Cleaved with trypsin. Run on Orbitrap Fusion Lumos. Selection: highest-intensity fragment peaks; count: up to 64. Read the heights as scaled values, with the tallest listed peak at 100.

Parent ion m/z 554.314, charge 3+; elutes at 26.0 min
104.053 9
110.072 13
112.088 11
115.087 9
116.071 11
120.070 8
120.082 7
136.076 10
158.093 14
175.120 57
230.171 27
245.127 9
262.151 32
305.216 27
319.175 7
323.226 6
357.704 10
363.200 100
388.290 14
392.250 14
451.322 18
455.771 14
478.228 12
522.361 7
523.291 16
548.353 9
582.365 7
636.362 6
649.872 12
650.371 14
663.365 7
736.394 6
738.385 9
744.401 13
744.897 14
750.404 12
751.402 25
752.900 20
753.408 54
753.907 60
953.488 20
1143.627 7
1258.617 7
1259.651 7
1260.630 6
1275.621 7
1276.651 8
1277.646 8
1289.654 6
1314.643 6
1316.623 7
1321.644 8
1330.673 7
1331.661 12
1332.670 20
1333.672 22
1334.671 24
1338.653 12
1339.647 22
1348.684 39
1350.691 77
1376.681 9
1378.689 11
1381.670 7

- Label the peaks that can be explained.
  363.200 = y3, 175.120 = y1, 262.151 = y2, 305.216 = whole tag, 751.402 = b4, 523.291 = b2, 158.093 = y1-NH3, 650.371 = b6 2+ iso1, 455.771 = y5 2+, 392.250 = b1, 478.228 = y4, 649.872 = b6 2+, 112.088 = imm R-NH3, 245.127 = y2-NH3, 104.053 = imm M, 663.365 = int. DK(+304.21)D

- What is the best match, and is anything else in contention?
  (+304.21)-SMLDK(+304.21)DTSR (99%)

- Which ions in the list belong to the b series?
  b1, b2, b4 and b6.

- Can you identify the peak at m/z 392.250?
  That's b1 at m/z 392.250, in other words the first residue (S), charge 1+.

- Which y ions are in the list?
  y1, y2, y3, y4 and y5.

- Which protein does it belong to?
  Transport and Golgi organization 2 homolog (Tango2, P54797), residues 256 to 264.